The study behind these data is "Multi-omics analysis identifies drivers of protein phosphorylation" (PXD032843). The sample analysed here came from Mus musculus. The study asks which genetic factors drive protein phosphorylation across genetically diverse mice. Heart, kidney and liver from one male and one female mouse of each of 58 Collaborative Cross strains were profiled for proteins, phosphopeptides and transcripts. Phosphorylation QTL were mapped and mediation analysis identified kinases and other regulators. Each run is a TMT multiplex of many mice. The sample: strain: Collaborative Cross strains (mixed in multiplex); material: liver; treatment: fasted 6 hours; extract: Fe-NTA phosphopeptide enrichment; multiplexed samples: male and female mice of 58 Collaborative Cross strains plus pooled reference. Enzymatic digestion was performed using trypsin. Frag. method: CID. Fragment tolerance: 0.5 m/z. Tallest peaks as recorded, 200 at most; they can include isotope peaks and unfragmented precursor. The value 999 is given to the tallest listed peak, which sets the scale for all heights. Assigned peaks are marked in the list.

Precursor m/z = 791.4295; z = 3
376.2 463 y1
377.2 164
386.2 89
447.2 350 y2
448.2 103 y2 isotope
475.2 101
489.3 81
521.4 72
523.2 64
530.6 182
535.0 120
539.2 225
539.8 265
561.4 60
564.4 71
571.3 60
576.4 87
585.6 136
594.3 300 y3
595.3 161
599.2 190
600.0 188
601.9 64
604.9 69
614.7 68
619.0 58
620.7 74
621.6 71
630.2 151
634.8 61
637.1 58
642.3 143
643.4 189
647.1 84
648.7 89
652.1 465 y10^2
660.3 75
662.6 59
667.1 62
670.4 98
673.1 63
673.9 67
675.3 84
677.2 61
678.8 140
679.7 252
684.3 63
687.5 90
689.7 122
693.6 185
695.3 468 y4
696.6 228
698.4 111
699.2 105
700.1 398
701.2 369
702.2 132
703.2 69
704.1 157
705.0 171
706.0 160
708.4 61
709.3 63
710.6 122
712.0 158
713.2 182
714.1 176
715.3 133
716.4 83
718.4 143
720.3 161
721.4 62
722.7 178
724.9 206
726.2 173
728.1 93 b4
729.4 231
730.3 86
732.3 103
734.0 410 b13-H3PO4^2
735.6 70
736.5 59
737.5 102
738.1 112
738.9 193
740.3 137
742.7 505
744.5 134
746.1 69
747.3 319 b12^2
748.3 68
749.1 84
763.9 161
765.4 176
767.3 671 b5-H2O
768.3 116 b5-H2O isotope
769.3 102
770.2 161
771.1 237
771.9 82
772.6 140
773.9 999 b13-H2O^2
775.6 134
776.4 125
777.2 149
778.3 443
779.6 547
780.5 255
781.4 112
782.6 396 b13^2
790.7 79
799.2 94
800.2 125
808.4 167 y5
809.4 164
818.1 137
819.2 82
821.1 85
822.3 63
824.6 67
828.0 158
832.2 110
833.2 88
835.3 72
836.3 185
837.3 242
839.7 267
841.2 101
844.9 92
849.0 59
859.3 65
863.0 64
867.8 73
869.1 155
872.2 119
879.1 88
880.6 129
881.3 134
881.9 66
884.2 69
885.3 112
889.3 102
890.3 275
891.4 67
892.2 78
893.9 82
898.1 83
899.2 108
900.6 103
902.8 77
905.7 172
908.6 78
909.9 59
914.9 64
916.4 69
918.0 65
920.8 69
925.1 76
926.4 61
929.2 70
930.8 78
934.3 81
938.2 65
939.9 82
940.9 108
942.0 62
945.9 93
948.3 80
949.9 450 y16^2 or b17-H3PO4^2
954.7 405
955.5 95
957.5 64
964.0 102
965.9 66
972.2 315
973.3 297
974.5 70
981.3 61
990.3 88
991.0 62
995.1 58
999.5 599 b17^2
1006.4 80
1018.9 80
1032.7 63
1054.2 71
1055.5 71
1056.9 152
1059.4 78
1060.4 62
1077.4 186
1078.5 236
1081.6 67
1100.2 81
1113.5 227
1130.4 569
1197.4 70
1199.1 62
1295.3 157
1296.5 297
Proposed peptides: {"[TMT6plex]-FPS[Phospho]SGLATPQPTALTFAK[TMT6plex]": 0.45, "[TMT6plex]-FPSSGLAT[Phospho]PQPTALTFAK[TMT6plex]": 0.40, "[TMT6plex]-FPSS[Phospho]GLATPQPTALTFAK[TMT6plex]": 0.10}
The site of the modification is ambiguous.
Species: Mus musculus
Precursor neutral mass: 2371.267 Da